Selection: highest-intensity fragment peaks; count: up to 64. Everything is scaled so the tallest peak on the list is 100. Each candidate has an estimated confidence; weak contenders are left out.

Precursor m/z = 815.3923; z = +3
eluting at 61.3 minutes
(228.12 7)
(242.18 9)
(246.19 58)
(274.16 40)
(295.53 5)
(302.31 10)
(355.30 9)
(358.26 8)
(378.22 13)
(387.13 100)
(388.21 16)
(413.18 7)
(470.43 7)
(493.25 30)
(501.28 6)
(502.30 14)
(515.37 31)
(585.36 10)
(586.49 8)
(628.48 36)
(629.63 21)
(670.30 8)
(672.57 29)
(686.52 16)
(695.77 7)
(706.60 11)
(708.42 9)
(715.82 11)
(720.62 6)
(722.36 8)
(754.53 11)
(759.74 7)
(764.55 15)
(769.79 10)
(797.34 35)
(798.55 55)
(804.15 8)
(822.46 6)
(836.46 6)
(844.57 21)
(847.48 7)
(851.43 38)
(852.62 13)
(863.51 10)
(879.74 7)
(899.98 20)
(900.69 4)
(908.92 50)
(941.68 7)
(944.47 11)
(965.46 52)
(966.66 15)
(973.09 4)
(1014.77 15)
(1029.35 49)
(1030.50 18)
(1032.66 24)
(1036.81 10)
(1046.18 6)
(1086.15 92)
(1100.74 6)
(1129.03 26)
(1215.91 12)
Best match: C(cam)LLQIQASSGEN(deam)KYSGTLDC(cam)AK 0.80 / C(cam)LLQIQ(deam)ASSGENKYSGTLDC(cam)AK 0.05
Protein match: Mitochondrial carnitine/acylcarnitine carrier protein (Slc25a20, Q9Z2Z6) | Protein positions: 136-157 | Species: Mus musculus | Measured neutral mass: 2443.155 Da
Matched peaks (top candidate): {"387.13": "b3", "1086.15": "y20(2+)", "246.19": "a2", "965.46": "y18(2+)", "908.92": "y17(2+)", "1029.35": "y19(2+)", "274.16": "b2", "851.43": "y8", "628.48": "b5", "797.34": "b14(2+)", "515.37": "b4", "493.25": "y4", "899.98": "y17-18(2+)", "388.21": "b3+i", "764.55": "y7", "378.22": "y3", "852.62": "y8+i", "715.82": "b13(2+)", "585.36": "b11-18(2+)", "722.36": "y13(2+)", "501.28": "b9(2+)"}

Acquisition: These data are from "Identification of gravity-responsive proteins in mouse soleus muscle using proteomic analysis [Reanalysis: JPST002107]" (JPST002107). In terms of species, the sample is from Mus musculus. For digestion, trypsin was used. MS/MS on LTQ Orbitrap Elite, fragmentation by CID. The fragment scans are low resolution (about ±0.5 m/z).